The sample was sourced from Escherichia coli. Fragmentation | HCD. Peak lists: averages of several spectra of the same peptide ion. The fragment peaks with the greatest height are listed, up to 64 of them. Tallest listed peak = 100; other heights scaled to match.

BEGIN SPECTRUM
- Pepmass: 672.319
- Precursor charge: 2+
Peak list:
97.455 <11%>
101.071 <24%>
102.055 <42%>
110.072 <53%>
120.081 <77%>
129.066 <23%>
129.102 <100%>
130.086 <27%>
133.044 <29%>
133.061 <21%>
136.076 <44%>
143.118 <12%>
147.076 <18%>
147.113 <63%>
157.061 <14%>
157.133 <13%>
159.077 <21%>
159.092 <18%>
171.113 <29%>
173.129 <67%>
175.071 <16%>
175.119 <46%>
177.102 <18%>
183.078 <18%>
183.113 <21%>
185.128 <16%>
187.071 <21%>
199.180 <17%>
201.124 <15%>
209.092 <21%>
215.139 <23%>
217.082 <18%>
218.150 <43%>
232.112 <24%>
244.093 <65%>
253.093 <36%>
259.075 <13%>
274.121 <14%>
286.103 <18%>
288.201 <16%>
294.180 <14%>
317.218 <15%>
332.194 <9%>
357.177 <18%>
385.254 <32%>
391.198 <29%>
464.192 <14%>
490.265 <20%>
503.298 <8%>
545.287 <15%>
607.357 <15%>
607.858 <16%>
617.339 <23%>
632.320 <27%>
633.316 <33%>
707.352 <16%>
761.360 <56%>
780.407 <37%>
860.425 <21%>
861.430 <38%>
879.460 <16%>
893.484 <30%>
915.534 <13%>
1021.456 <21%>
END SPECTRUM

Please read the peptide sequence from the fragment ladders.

A precursor at m/z 672.319 with charge 2+ means a neutral mass of 1342.623 Da.

y ions in order from the C-terminus, measured from water plus a proton (19.018):
y1 147.113: +128.095 = K
y2 218.150: +71.037 = A
y3 317.218: +99.068 = V
y4 503.298: +186.080 = W
y5 617.339: +114.041 = N
y6 780.407: +163.068 = Y
y7 893.484: +113.077 = L/I
Remainder from the last y ion to MH+: 450.15 = an unread stretch

What the steps support is [450.15]LYNWVAK; they leave the rest open. L stands for leucine or isoleucine, which have the same mass.

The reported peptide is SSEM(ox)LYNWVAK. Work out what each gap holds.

450.15 Da is SSEM(ox), whose residues add up to 450.142.
Peptide mass: 1342.623 Da (calculated).

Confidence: high
Identified fragments: 102.06 [immonium E], 129.10 [y1-H2O], 130.09 [y1-NH3], 136.08 [immonium Y], 147.08 [a2], 147.11 [y1], 157.06 [b2-H2O], 159.09 [immonium W], 175.07 [b2], 201.12 [y2-NH3], 218.15 [y2], 286.10 [b3-H2O], 317.22 [y3], 391.20 [int(LYN)], 464.19 [int(YNW)], 503.30 [y4], 617.34 [y5], 780.41 [y6], 893.48 [y7]